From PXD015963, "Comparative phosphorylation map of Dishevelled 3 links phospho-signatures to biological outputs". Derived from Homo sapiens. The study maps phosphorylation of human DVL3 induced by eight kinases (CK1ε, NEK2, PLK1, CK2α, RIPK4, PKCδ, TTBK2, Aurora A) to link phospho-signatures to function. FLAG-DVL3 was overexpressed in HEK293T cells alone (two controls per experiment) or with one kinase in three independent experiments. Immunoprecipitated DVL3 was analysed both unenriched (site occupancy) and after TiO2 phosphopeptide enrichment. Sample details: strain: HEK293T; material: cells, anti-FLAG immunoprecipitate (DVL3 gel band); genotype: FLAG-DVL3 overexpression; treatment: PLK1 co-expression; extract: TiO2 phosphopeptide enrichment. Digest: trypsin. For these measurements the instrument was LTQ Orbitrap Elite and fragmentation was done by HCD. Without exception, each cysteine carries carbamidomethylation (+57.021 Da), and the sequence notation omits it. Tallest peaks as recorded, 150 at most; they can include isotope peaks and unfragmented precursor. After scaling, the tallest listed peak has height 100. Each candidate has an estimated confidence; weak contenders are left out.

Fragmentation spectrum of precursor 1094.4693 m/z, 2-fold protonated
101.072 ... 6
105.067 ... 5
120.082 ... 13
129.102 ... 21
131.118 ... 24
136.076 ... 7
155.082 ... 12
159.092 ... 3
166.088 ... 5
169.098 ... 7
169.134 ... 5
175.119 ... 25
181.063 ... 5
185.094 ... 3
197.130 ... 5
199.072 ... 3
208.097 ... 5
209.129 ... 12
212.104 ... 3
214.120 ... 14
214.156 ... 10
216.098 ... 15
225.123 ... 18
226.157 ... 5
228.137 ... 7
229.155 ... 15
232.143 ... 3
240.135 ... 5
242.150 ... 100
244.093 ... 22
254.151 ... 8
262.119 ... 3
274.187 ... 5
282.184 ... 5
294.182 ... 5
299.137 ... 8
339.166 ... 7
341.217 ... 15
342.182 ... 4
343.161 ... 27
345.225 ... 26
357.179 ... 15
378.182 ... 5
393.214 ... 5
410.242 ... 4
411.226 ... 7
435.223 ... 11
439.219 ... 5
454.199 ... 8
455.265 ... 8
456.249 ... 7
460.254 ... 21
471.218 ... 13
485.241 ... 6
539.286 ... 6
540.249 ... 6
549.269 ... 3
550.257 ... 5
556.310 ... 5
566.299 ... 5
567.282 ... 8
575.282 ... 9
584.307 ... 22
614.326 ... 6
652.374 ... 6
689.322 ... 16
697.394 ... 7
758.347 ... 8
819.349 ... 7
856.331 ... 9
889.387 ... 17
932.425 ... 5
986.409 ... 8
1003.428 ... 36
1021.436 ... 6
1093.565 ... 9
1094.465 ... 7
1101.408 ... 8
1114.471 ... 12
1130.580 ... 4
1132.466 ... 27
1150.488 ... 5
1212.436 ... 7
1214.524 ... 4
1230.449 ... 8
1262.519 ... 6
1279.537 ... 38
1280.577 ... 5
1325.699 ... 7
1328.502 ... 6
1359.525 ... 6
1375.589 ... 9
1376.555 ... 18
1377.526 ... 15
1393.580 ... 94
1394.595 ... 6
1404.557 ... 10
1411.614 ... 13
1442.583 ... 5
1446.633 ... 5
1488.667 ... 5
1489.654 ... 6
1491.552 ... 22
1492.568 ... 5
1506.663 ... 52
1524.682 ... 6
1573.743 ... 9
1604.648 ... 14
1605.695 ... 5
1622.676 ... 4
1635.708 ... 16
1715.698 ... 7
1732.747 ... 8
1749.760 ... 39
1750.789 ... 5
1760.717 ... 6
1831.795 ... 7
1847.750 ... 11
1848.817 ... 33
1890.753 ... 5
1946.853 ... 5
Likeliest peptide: LQVNEINFENMS(ph)NDDAVR
Probability: 99%
Lower-ranked matches: none in contention
Chemical formula: C87H139N26O36PS; Theoretical neutral mass: 2186.9304 Da; Precursor mass error: -2.9 ppm; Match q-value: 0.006; Protein match: Segment polarity protein dishevelled homolog DVL-3 (DVL3, Q92997); Residues: 300-317; Termini: one end was not made by the enzyme
Peaks accounted for:
b2+ 242.15
y12-H3PO4+ 1393.58
y13-H3PO4+ 1506.66
y15-H3PO4+ 1749.76
y11-H3PO4+ 1279.54
y9-H3PO4+ 1003.43
y16-H3PO4+ 1848.82
internal-VNE 343.16
y10-H3PO4+ 1132.47
y3+ 345.23
y1+ 175.12
b5+ 584.31
y12+ 1491.55
internal-NE 244.09
y4+ 460.25
b2-NH3+ 225.12
y8-H3PO4+ 889.39
y6+ 689.32
y14-H3PO4+ 1635.71
b3+ 341.22
internal-NE-CO 216.10
y11+ 1377.53
internal-NEI 357.18
internal-VN 214.12
y13+ 1604.65
imm. F 120.08
y15+ 1847.75
a2+ 214.16
y7+ 856.33
y5+ 575.28
y7-H3PO4+ 758.35
y9+ 1101.41
b4+ 455.27
y10+ 1230.45
b5-NH3+ 567.28
internal-NEI-H2O 339.17
internal-QV 228.14
b6+ 697.39
internal-VNEI 456.25
y10-H2O+ 1212.44
y14-H2O+ 1715.70
y12-H3PO4+ isotope 1394.60
y11-H2O+ 1359.53
imm. Q 101.07
b5-H2O+ 566.30
a5+ 556.31
y12+ isotope 1492.57
y2+ 274.19
internal-NF 262.12